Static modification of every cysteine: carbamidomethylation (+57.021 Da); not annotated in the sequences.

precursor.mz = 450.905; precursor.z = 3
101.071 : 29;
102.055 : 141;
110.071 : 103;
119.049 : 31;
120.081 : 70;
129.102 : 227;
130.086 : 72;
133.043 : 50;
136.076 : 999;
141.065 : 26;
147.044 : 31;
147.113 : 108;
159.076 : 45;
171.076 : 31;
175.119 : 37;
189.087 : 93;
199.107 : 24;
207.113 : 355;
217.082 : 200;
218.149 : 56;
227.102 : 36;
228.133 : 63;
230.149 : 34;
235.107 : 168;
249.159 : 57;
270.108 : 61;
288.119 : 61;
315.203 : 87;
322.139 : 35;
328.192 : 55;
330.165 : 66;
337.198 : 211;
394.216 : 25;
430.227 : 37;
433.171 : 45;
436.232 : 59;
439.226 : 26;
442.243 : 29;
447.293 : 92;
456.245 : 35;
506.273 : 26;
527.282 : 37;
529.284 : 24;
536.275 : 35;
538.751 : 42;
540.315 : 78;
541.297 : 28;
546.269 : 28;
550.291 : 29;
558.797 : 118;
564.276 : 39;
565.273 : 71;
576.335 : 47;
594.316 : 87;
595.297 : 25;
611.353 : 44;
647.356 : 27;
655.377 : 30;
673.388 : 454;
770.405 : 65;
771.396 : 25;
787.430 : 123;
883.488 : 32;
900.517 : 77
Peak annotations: 102.06 imm E, 129.10 y1-H2O, 130.09 y1-NH3, 136.08 imm Y, 141.07 AS-H2O internal, 147.11 y1, 159.08 AS internal, 189.09 SE-CO internal, 199.11 PE-CO internal, 207.11 a2, 217.08 SE internal, 218.15 y2, 227.10 PE internal, 228.13 LN internal, 230.15 TK internal, 235.11 b2, 270.11 ASE-H2O internal, 288.12 ASE internal, 322.14 b3, 328.19 y6-H2O²⁺, 330.17 SEL internal, 337.20 y6²⁺, 394.22 y7²⁺, 430.23 ETKA internal, 433.17 b4-H2O, 442.24 y8-NH3²⁺, 447.29 y4, 456.25 PETK internal, 506.27 y9-H2O²⁺, 527.28 PETKA internal, 558.80 y10²⁺, 576.34 y5, 594.32 y11²⁺, 655.38 y6-H2O, 673.39 y6, 770.41 y7-NH3, 787.43 y7, 883.49 y8-NH3, 900.52 y8
Sequences that fit:
#1 YASELNPETKAK (0.90)
Chemical formula: C59H95N15O21
Calculated mass: 1349.6827 Da
Backbone bonds with an ion: 10 of 11

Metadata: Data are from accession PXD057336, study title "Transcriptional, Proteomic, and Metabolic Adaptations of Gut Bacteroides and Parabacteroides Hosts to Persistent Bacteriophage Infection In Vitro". Protease for the digest: trypsin. Instrument used: Orbitrap Exploris 480. Fragmentation used: HCD.